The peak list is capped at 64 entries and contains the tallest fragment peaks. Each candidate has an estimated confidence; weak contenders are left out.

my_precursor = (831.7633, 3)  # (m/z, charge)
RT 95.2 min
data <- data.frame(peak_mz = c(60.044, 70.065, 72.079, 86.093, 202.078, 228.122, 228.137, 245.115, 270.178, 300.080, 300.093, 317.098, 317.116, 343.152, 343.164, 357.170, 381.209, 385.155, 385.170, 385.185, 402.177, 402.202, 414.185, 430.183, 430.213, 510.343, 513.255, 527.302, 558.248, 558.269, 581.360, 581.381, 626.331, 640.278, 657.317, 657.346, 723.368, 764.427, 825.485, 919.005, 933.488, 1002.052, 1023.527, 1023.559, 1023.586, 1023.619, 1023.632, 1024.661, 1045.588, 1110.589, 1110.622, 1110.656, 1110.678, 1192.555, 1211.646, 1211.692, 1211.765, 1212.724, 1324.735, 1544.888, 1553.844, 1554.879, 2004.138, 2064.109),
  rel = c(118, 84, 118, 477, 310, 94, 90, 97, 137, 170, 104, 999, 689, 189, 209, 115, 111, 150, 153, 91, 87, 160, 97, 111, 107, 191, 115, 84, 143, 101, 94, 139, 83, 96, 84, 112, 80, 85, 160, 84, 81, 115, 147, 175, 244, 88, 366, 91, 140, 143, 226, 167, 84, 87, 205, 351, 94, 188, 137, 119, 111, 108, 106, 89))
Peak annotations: 510.343: y(4)+, 581.381: y(5)+, 825.485: y(7)+, 1023.586: y(9)+, 1110.622: y(10)+, 1211.692: y(11)+, 1324.735: y(12)+, 1553.844: y(14)+, 919.005: y(17)++, 2064.109: y(19)+, 202.078: b(2)+, 317.116: b(3)+, 430.183: b(4)+, 558.248: b(5)+, 657.317: b(6)+, 1023.559: y(19)-H2O++, 300.080: b(3)-NH3+, 640.278: b(6)-NH3+, 60.044: a(1)+, 270.178: VVA internal, 343.152: NDI internal, 357.170: DIQ internal, 70.065: imm(P), 72.079: imm(V), 86.093: imm(L/I)
Sequence: SNDIQVVAINDLTSPTMLAHLLK
Match confidence: 99%
PTMs: none | Molecular formula: C109H185N29O35S | Theoretical neutral mass: 2492.3309 Da | Bond coverage: 13 of 22 | Protein's organism: Lacticaseibacillus casei | Measured neutral mass: 2492.268 Da | Residues the ladder does not order: S1-N2, V7-I9, N10-D11, P15-T16, M17-L18, H20-K23

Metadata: Conditions of this sample: organism: Lactobacillus reuteri; strain: ATCC 23272; material: membrane vesicles; time: 60 h growth; medium: MRS broth, anaerobic. Protein cleavage by trypsin. Data acquired on TripleTOF 5600.